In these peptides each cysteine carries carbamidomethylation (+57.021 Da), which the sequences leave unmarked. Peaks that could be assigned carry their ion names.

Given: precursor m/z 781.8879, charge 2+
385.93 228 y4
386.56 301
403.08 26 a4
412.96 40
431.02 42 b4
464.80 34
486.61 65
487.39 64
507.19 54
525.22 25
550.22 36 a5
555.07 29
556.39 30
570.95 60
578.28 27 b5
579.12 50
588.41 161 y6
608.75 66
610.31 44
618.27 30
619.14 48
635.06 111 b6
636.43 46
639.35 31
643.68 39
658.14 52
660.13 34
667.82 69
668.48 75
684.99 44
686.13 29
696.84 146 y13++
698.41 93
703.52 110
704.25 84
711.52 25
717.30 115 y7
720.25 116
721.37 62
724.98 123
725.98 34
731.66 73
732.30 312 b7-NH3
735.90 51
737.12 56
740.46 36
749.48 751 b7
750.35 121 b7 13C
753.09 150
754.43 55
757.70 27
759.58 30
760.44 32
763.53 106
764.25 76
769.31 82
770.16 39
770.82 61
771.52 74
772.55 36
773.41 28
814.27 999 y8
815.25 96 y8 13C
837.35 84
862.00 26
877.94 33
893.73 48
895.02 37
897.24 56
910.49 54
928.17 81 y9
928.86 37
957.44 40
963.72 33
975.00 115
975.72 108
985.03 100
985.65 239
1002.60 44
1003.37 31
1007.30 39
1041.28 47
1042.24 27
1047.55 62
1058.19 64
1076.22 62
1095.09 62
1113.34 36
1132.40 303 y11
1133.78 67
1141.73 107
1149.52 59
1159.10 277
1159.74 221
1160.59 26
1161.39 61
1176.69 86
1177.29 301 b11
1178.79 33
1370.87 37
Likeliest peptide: IGIM(+15.99)FGNPETTPGGR
P(correct): 99%
Formula: C67H107N19O22S
Precursor mass error: +3.4 ppm
Share of listed intensity explained: 41%
Bond coverage: 8 of 14
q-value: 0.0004
Protein match: Protein RecA (recA, A0A2T5ILH1)
Location: 201-215

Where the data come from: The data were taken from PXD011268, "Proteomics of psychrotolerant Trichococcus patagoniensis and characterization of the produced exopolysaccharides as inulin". Organism(s): Trichococcus patagoniensis. Recorded for this sample: strain: DSM 18806T; material: cells; treatment: growth at 30 °C; extract: French press lysate, in-gel tryptic digest; fraction: gel slice c. The enzyme used for digestion was trypsin. Which instrument and fragmentation? LTQ Orbitrap and CID. Fragment masses are of low resolution, good to about 0.5 m/z.